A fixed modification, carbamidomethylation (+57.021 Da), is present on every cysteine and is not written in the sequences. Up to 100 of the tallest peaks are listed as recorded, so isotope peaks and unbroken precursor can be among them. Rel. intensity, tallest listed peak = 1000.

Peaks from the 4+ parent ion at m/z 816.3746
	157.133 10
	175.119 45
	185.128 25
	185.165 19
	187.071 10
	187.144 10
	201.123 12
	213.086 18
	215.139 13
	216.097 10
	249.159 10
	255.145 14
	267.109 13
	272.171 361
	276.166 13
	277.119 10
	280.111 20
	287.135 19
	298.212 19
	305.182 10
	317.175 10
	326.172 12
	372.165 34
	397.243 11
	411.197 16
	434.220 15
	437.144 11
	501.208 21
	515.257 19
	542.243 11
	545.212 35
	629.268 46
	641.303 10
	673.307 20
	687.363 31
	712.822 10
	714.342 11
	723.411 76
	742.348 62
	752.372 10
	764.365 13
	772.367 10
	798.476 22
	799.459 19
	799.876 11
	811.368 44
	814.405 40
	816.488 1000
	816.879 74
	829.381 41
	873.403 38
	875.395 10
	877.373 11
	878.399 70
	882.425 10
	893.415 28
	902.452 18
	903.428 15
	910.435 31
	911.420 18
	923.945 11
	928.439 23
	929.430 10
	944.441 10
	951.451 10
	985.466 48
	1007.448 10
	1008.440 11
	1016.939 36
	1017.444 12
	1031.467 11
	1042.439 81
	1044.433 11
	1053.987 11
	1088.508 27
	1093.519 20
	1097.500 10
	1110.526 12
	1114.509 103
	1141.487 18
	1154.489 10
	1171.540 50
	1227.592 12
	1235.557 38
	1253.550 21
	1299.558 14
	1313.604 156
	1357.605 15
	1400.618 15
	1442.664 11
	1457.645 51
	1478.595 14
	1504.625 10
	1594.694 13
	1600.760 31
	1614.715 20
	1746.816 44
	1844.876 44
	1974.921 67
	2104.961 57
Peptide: AYHEQLSVGEITNACFEPANQM(ox)VKCD(-h2o)PR, probability 0.70 / AYHEQLSVGEITNACFEPANQMVKCD(-h2o)P(ox)R, probability 0.10
Too few site-determining ions to place the modification firmly.
Protein match: Tubulin alpha chain (g.28695, A0A1B6G7P2)
Interpreted peaks (top candidate):
y1 +R: 175.119
y2 +P: 272.171
y7: 903.428
y8 +Q: 1031.467
y11 +PAN: 1313.604
y14++ +CFE: 875.395
b3 +AYH: 372.165
b4 +E: 501.208
b5 +Q: 629.268
b6 +L: 742.348
b7 +S: 829.381
b8 +V: 928.439
b9 +G: 985.466
b10 +E: 1114.509
b11 +I: 1227.592
b13 +TN: 1442.664
y2-NH3: 255.145
y12-H2O++: 712.822
b7-H2O: 811.368
b8-H2O: 910.435
b8-NH3: 911.420
b10-NH3: 1097.500
b21-H2O++: 1171.540
internal-GE: 187.071
internal-IT-CO: 187.144
internal-LS: 201.123
internal-IT: 215.139
internal-TN: 216.097
internal-HE: 267.109
internal-FE: 277.119
internal-TNA: 287.135
internal-PANQ: 411.197
internal-CFE: 437.144

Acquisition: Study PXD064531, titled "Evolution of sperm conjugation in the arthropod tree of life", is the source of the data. Sample conditions: organism: Cuerna striata; material: spermatostyles (pooled from several males); extract: SDS-PAGE gel slice, in-gel tryptic digest; fraction: gel slice 2. Digestion was done with trypsin. MS instrument: Orbitrap Fusion Lumos.